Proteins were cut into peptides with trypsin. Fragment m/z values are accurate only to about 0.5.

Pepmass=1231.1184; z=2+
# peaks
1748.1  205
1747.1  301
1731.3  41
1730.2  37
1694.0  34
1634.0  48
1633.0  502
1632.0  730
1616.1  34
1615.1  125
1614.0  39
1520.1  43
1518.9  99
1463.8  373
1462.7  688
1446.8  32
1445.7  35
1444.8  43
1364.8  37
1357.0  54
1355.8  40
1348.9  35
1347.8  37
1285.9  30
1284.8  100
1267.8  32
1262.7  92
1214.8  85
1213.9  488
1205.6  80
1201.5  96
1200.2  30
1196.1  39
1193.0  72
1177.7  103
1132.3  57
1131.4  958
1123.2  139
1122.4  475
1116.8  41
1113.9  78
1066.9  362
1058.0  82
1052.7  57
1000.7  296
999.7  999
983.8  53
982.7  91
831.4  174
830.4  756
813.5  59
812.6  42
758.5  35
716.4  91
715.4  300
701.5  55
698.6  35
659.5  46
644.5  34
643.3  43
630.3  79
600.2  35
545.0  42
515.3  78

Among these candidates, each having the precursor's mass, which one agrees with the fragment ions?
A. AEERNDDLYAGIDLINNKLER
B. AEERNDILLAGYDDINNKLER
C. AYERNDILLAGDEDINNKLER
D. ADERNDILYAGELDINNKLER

A.

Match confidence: 99%
Peak identities: {"999.7": "y8", "1131.4": "y19++", "830.4": "b7", "1632.0": "y14", "1462.7": "b13", "1633.0": "y14 isotope", "1463.8": "b13 isotope", "1066.9": "y18++", "1747.1": "y15", "715.4": "b6", "1000.7": "y8 isotope", "1748.1": "y15 isotope", "831.4": "b7 isotope", "1177.7": "b10", "1284.8": "y11", "1518.9": "y13", "982.7": "y8-NH3", "716.4": "b6 isotope", "813.5": "b7-NH3", "983.8": "y8-NH3 isotope", "659.5": "y5", "1444.8": "b13-H2O", "1520.1": "y13 isotope", "1355.8": "y12", "1614.0": "y14-H2O", "1347.8": "b12", "600.2": "b5", "1348.9": "b12 isotope", "1267.8": "y11-NH3", "1285.9": "y11 isotope"}